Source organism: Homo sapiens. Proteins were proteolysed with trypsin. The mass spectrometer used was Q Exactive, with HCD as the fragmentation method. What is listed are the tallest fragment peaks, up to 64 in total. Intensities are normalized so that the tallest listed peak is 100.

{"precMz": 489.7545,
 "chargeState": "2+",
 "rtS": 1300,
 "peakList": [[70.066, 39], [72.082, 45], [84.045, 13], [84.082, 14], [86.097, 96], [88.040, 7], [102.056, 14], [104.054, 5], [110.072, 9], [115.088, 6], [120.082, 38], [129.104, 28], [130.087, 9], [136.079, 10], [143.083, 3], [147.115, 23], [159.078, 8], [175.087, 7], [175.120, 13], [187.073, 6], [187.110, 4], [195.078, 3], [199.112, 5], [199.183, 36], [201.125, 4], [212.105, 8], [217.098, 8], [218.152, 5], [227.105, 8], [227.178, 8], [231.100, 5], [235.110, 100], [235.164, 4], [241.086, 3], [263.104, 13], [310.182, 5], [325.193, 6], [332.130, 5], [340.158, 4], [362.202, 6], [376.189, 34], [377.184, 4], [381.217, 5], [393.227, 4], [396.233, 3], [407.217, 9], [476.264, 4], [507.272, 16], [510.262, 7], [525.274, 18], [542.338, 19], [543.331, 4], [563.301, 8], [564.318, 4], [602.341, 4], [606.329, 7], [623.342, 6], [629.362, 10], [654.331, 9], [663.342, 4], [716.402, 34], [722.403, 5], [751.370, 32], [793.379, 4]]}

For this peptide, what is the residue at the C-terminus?
K, lysine.

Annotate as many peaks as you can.
imm. P at 70.066, imm. K-NH3 at 84.082, imm. L/I at 86.097, a1 at 88.040, imm. F at 120.082, y1-H2O at 129.104, y1-NH3 at 130.087, y1 at 147.115, y2-NH3 at 201.125, internal PN at 212.105, y2 at 218.152, a2 at 235.110, b2 at 263.104, internal PNI at 325.193, b3-H2O at 332.130, y5 at 542.338, y6 at 629.362, y7 at 716.402

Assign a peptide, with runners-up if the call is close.
DFSSPNIAK
Confidence in the match: 0.99

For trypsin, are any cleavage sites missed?
Missed cleavages: none.

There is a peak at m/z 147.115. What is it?
m/z 147.115 corresponds to y1, i.e. the last residue (K), charge 1+.